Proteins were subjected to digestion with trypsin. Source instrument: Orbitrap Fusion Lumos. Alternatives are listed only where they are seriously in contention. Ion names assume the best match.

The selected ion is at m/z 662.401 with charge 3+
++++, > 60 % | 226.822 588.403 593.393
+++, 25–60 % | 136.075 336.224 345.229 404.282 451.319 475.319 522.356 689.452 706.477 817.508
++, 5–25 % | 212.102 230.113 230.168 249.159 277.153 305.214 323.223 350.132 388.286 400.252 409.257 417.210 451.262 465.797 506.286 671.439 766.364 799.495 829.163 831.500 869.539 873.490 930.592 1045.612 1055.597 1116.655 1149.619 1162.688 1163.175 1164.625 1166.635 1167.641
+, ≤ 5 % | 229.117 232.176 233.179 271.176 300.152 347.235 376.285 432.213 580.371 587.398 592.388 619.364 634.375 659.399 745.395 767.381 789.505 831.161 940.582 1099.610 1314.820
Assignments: 136.075 = immonium Y | 212.102 = int TQ-H2O | 229.117 = int LN[Deamidated] | 230.113 = int TQ | 249.159 = int YI-CO | 277.153 = int YI | 300.152 = int LN[Deamidated]A | 305.214 = whole tag | 345.229 = y(4)-NH3^2+ | 350.132 = int N[Deamidated]AY | 376.285 = a(1) | 404.282 = b(1) | 451.319 = y(1) | 475.319 = b(2) | 522.356 = y(2) | 588.403 = b(3) | 593.393 = y(3) | 671.439 = b(4)-H2O | 689.452 = b(4) | 706.477 = y(4) | 799.495 = b(5)-H2O | 817.508 = b(5) | 869.539 = y(5) | 930.592 = b(6) | 940.582 = y(6) | 1045.612 = b(7) | 1055.597 = y(7) | 1116.655 = b(8)
ID: [TMTpro]-VAITQLN[Deamidated]AYIAAK[TMTpro] (confident, 99%)
Molecular formula: C79[13C]14H155N17[15N]4O25 | Explained intensity: 67% | Backbone bonds with an ion: 12 of 12 | Protein: Glycine--tRNA ligase (glyQS, Q6MNT9) | Taxon: Bdellovibrio bacteriovorus | Residues the ladder does not order: none